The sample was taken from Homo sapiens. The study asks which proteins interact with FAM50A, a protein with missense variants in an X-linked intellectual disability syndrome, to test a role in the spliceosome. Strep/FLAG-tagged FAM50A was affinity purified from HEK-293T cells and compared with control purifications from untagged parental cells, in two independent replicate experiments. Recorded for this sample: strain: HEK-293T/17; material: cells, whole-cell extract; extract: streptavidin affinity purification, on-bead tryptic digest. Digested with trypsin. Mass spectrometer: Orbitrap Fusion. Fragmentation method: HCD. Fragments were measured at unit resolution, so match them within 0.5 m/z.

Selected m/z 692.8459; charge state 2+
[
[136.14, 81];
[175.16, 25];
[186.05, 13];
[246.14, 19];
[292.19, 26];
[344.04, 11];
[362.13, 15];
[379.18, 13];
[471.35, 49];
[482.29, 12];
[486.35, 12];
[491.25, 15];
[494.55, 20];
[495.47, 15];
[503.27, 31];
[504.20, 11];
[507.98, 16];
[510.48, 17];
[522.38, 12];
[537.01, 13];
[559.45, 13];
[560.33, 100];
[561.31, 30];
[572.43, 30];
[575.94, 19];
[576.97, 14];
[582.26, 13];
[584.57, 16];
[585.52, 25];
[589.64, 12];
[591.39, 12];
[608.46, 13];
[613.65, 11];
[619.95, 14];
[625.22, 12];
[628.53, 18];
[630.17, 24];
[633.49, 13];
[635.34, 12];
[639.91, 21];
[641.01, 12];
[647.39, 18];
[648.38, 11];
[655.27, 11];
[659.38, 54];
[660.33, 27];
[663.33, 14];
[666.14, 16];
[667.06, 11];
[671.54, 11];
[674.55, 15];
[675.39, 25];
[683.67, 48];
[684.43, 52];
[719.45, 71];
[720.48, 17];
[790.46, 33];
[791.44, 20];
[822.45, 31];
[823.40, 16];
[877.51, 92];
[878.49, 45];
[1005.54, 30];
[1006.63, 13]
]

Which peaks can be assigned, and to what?
imm. Y (136.14) | y1 (175.16) | b3-H2O (362.13) | y4 (471.35) | b4-NH3 (491.25) | y9(2+) (503.27) | y5 (572.43) | y11(2+) (628.53) | p-H2O(2+) (683.67) | y6 (719.45) | y6 iso1 (720.48) | y7 (790.46) | y7 iso1 (791.44) | y8 (877.51) | y8 iso1 (878.49) | y9 (1005.54) | y9 iso1 (1006.63)

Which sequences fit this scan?
ESYQSAFTPAKR
Confidence: 99%